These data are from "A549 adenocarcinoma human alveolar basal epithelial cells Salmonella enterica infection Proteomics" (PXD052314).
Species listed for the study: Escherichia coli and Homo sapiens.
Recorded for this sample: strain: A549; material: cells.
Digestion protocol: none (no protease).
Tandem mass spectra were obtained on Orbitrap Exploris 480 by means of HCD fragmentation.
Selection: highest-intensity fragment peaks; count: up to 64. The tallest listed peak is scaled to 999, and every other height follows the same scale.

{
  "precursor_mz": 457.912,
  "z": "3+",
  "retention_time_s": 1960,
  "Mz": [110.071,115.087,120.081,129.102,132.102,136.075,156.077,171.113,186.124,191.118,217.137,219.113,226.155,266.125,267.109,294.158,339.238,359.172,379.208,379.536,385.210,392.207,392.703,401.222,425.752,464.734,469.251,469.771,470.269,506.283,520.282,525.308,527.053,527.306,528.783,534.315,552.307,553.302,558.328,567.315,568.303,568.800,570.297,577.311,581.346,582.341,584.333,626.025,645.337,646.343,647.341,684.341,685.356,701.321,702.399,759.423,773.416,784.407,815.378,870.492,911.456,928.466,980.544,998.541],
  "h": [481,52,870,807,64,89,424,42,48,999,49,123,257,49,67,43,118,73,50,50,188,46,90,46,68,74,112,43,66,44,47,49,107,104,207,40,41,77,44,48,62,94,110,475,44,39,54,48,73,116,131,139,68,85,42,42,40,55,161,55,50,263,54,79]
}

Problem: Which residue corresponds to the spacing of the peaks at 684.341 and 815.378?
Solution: The residue matching the gap of 131.037 is methionine (M), residue mass 131.040.

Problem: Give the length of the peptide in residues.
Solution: 12 residues long.

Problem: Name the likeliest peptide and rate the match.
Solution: AFPKLMNTGKQH
Posterior probability: 99%
Alternatives: none in contention

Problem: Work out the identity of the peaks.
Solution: 156.077 -> y1 | 469.251 -> y4 | 570.297 -> y5 | 684.341 -> y6 | 815.378 -> y7 | 928.466 -> y8 | 464.734 -> y8++ | 528.783 -> y9++ | 577.311 -> y10++ | 385.210 -> y10+++ | 219.113 -> b2 | 266.125 -> y2-H2O | 267.109 -> y2-NH3 | 568.303 -> y10-H2O++ | 568.800 -> y10-NH3++ | 784.407 -> b7-H2O | 191.118 -> a2 | 186.124 -> int GK | 226.155 -> int PK | 339.238 -> int PKL | 359.172 -> int LMN | 110.071 -> imm H | 120.081 -> imm F